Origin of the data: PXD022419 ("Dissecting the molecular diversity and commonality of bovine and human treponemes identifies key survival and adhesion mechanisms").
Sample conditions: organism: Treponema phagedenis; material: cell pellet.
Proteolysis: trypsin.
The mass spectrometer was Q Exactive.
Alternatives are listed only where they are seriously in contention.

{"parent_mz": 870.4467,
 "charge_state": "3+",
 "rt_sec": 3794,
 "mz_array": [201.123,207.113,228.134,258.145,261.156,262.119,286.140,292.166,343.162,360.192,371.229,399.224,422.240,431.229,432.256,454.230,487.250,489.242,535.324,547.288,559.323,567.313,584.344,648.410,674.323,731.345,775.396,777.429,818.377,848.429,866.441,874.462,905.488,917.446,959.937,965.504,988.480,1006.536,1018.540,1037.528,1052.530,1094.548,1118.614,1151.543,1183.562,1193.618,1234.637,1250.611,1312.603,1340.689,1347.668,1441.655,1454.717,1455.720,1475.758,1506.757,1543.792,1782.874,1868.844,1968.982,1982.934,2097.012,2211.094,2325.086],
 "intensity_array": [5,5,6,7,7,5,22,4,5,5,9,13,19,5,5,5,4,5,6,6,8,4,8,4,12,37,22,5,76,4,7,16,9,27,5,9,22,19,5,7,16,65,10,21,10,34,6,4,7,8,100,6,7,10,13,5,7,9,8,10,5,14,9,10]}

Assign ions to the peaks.
489.242,y4+
674.323,y6+ +GQ
731.345,y7+ +G
818.377,y8+ +S
917.446,y9+ +V
988.480,y10+ +A
1151.543,y11+ +Y
1250.611,y12+ +V
1347.668,y13+ +P
1475.758,y14+ +K
848.429,y16++ +GY
1782.874,y17+ +S
1968.982,y19+ +SV
2211.094,y21+ +LE
286.140,b3+ +GLD
399.224,b4+ +L
1052.530,b21-NH3++
258.145,a3+
371.229,a4+
292.166,int YK
360.192,int PVY
431.229,int PVYA

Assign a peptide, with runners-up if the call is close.
GLDLLESVSGYKPVYAVSGGQAQDR
Posterior probability: 99%
Likely also present: TAINFVGYVSENALNK/2 at m/z 870.45, with y2+ 261.156, b5+ 547.288, y5+ 559.323, y7+ 775.396, b8+ 866.441, y8+ 874.462, b9+ 965.504, y9+ 1037.528, y10+ 1094.548, y11+ 1193.618, y12+ 1340.689